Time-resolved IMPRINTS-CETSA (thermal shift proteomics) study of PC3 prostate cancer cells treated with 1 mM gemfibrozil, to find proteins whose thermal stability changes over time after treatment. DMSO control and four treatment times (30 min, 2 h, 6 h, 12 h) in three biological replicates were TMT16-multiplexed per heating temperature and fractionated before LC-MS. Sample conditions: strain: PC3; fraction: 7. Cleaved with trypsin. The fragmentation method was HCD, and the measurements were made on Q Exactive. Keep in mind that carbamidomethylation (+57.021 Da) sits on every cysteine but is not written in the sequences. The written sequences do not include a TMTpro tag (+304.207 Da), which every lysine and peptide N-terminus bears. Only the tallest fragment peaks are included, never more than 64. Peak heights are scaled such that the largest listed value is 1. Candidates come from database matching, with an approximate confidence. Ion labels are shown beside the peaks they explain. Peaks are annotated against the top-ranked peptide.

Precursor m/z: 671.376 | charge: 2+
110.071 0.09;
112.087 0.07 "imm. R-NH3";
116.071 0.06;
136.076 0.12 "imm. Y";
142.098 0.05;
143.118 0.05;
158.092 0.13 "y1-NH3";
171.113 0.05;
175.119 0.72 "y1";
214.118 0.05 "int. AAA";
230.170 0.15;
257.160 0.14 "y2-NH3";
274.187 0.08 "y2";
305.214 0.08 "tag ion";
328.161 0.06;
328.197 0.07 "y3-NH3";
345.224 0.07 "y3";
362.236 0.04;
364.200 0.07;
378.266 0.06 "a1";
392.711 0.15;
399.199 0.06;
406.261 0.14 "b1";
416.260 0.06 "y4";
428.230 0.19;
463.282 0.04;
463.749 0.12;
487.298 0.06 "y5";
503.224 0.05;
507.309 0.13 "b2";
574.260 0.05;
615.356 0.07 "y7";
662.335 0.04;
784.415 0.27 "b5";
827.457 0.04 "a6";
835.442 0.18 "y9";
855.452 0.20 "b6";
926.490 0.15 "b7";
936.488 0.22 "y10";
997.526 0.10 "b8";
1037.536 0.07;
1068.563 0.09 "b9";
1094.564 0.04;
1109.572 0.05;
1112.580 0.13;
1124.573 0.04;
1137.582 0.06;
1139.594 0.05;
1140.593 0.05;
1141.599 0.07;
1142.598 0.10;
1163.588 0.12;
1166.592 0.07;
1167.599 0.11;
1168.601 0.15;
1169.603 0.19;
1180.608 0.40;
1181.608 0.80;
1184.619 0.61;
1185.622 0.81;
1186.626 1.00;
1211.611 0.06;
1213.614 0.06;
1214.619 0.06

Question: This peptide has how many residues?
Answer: It has 11 residues.

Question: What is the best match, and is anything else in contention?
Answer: TTYGGAAAAVR (99%)

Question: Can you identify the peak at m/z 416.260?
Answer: The identity of the m/z 416.260 peak is y4: the last 4 residues (AAVR), charge 1+.